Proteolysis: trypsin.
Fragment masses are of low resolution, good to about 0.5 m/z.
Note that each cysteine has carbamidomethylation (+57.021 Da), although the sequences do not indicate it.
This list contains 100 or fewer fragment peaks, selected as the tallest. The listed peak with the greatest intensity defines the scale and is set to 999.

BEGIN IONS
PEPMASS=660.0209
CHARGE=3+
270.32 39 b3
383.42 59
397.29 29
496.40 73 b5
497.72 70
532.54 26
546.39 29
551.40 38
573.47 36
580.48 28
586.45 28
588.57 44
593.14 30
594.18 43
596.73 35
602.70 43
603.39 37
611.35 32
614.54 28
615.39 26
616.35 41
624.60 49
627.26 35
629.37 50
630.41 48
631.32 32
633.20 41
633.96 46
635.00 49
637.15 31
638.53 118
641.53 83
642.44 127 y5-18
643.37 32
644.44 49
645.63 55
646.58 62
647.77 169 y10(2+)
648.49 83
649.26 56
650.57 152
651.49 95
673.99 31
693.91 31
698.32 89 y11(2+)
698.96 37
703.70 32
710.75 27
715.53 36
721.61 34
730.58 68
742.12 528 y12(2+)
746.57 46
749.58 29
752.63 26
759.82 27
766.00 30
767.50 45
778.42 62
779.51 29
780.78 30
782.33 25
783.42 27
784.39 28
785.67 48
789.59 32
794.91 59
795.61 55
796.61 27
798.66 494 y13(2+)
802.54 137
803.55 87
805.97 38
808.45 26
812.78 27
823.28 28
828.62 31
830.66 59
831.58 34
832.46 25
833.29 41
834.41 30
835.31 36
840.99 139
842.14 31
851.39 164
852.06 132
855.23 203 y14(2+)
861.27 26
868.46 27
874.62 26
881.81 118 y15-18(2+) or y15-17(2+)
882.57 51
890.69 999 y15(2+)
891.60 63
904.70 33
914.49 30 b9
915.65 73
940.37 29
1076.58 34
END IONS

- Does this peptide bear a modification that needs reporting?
  Negative.

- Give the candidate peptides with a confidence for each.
  VVALLSTDDQLYELDKR
Posterior probability: 99%

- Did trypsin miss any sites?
  1 (after K16).

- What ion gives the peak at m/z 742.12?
  m/z 742.12 is due to y12(2+), that is, the last 12 residues (STDDQLYELDKR), charge 2+.

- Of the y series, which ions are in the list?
  y10, y11, y12, y13, y14 and y15.

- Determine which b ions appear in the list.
  b3, b5 and b9.